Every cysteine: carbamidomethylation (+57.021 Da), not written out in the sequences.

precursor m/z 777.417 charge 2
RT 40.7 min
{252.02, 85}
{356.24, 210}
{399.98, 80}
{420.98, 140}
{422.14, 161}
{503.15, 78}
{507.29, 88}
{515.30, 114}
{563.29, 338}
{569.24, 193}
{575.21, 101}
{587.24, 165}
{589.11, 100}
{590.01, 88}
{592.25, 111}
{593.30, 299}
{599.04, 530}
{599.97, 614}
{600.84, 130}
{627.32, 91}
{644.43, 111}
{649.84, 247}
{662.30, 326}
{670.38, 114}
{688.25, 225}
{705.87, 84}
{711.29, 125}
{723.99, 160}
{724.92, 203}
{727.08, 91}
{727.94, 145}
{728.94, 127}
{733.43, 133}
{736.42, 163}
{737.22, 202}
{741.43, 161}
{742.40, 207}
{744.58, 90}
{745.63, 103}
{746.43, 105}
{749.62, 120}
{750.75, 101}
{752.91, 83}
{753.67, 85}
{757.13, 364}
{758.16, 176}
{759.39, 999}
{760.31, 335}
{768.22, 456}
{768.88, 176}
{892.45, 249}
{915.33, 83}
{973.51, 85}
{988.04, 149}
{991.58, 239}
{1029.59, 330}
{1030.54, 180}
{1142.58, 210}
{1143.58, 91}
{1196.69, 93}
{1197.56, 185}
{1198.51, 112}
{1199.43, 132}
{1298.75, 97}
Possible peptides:
1. SPAGVIHLTDTSVTR: 99%
Modified residues: none; Elemental formula: C66H112N20O23; Cleavages seen: 5 of 14; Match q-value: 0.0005; Observed mass: 1552.819 Da; Order taken from the database: S1-A3, G4-V5, L8-D10, T11-R15
Fragment ions: prec-H2O++ (768.22), y5 (563.29), y9 (1029.59), b7 (662.30), y8 (892.45), y12++ (649.84), b10 (991.58), y10 (1142.58), y9 isotope (1030.54), y9++ (515.30), b7-H2O (644.43), y12 (1298.75), y10 isotope (1143.58), b6-H2O (507.29), b10-H2O (973.51)

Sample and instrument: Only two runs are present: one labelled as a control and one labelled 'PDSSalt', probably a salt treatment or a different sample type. Proteins were digested with trypsin. The data were collected using CID fragmentation. Fragments were measured at unit resolution, so match them within 0.5 m/z.